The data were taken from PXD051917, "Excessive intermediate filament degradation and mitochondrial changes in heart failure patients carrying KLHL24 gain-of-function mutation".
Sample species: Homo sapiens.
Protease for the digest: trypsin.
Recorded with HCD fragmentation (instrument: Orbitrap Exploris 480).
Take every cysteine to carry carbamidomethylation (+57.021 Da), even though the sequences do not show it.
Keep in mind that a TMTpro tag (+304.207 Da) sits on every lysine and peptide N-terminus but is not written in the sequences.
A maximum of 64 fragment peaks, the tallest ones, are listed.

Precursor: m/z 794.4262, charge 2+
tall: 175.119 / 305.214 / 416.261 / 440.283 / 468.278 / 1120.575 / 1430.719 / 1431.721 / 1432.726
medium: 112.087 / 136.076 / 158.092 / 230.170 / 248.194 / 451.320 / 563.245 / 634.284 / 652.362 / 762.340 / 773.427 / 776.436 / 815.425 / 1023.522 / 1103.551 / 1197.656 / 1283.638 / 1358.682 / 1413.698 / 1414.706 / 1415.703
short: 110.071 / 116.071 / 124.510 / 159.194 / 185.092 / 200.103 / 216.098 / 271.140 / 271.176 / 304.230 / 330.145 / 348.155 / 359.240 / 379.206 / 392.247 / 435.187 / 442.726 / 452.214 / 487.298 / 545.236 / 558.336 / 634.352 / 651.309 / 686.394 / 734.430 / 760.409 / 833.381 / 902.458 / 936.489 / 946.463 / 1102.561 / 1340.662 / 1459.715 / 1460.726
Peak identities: 175.12 y1; 359.24 y3; 487.30 y4; 558.34 y5; 686.39 y6; 773.43 y7; 936.49 y8; 1023.52 y9; 1120.58 y10; 468.28 b1; 652.36 b3; 815.43 b4; 902.46 b5; 158.09 y1-NH3; 271.18 y2-NH3; 1102.56 y10-H2O; 1103.55 y10-NH3; 634.35 b3-H2O; 440.28 a1; 271.14 internal-AQA; 330.15 internal-PSY-H2O; 348.16 internal-PSY; 435.19 internal-PSYS; 563.25 internal-PSYSQ; 634.28 internal-PSYSQA; 112.09 immonium R-NH3; 136.08 immonium Y; 305.21 tag ion
Matches:
* YPSYSQAQALR (near certain, 99%)
Modified residues: only the fixed ones
Molecular formula: C65[13C]7H111N17[15N]2O21
Calculated monoisotopic mass: 1586.8377 Da
Error: +0.1 ppm
Backbone bonds with an ion: 9 of 10
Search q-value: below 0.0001
Species: Homo sapiens
Order taken from the database: A9-L10